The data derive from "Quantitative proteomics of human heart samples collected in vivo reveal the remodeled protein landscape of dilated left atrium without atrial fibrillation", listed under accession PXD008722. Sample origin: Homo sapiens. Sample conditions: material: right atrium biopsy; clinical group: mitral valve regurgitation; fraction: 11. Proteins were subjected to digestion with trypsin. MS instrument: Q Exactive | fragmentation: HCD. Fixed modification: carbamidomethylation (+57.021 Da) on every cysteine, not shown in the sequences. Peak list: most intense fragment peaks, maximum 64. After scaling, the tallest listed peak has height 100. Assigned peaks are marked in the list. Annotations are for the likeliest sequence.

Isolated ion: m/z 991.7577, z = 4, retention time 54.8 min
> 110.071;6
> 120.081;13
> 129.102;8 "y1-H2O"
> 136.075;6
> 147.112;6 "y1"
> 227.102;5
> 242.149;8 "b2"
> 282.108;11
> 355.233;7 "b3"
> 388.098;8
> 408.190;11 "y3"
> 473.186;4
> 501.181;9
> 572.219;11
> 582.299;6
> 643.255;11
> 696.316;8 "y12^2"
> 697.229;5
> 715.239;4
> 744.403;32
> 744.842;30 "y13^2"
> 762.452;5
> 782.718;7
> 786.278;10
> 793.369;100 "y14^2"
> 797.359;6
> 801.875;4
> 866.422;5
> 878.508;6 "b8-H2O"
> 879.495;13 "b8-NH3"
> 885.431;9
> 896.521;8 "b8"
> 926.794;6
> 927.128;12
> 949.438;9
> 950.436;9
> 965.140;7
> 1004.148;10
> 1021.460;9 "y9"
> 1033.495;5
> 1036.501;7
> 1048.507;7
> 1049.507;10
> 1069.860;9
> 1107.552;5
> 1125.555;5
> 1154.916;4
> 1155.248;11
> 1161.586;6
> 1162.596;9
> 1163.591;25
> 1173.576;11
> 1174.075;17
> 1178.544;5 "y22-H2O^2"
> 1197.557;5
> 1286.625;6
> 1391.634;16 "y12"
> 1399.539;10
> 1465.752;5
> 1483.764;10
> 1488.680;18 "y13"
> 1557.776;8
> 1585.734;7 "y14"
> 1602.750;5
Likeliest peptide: QLLQTVNVPIIDGAKEVSSLEGSPPPCLGQEEAVCTK
ID confidence: 90%
Lower-ranked matches: none found
PTMs: only the fixed ones
Calculated monoisotopic mass: 3962.9969 Da
Explained intensity: 39%
Bonds covered: 9 of 36
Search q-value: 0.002
Residues whose order the peaks leave open: Q1-L2, Q4-V8, P9-S23, P26-L28, G29-V34, C35-T36